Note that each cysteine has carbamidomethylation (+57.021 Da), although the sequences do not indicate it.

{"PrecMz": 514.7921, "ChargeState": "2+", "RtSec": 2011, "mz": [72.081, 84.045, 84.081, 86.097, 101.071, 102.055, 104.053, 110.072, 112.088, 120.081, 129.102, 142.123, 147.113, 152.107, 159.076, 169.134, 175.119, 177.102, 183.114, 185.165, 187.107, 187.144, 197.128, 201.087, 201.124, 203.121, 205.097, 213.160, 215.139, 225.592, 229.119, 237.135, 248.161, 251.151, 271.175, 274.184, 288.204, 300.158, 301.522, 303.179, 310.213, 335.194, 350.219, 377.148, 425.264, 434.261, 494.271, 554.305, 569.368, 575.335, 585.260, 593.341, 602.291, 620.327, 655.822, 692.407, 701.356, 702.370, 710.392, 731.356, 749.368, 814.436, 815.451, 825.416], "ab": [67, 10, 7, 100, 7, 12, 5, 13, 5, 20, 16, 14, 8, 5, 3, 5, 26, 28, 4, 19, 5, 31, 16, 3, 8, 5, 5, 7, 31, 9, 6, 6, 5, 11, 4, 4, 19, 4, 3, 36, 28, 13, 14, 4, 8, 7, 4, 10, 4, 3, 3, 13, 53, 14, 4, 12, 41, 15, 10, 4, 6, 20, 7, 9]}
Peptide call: LTIVSPDAGR [98%]
Modifications: none
Mass error: +3.3 ppm
Explained intensity: 54%
Bonds covered: 5 of 9
Source protein: Ribose-phosphate pyrophosphokinase (prs, A0ABY6I6D7)
Location: 172-181
Peak assignments:
y1 +R: 175.12
y3 +AG: 303.18
y6 +SPD: 602.29
y7 +V: 701.36
y8 +I: 814.44
b2 +LT: 215.14
y6-NH3: 585.26
b2-H2O: 197.13
b3-H2O: 310.21
a2: 187.14
internal IV-CO: 185.17
internal VS: 187.11
internal IV: 213.16
Imm-V: 72.08
Imm-L/I: 86.10
Imm-R-NH3: 112.09
Probable co-eluting peptide: IHVVSGVVEGEVSTK, charge 3, m/z 513.95; its peaks: y1 147.11, y2 248.16, b2 251.15, y3 335.19, b3 350.22, y4 434.26, b6 593.34, y6 620.33, b7 692.41, y7 749.37

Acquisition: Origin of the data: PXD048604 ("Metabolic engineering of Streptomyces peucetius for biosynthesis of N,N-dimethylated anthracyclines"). The origin of the sample is Streptomyces peucetius subsp. caesius. The enzyme used for digestion was trypsin. The mass spectrometer used was Q Exactive HF, with HCD as the fragmentation method.